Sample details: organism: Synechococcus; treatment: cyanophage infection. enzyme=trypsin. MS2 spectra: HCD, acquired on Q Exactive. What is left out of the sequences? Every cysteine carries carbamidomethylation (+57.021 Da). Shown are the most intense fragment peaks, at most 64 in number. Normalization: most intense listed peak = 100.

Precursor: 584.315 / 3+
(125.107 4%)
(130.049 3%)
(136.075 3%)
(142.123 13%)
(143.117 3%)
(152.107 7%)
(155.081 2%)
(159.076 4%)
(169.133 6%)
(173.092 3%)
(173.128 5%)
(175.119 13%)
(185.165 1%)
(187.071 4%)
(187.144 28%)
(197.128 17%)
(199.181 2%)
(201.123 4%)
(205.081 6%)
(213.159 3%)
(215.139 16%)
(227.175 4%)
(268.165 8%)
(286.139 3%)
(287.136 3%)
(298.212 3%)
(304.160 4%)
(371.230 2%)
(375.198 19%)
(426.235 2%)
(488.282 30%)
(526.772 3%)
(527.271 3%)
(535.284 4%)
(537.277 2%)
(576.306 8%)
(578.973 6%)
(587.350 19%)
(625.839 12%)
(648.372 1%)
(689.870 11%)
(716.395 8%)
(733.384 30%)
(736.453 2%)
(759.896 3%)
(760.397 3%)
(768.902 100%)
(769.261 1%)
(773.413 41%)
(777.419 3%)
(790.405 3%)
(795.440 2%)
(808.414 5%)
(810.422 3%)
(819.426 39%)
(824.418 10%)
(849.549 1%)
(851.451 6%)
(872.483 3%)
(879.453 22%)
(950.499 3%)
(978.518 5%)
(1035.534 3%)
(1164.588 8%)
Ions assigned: -
First choice: unidentified
Neutral mass: 1749.923 Da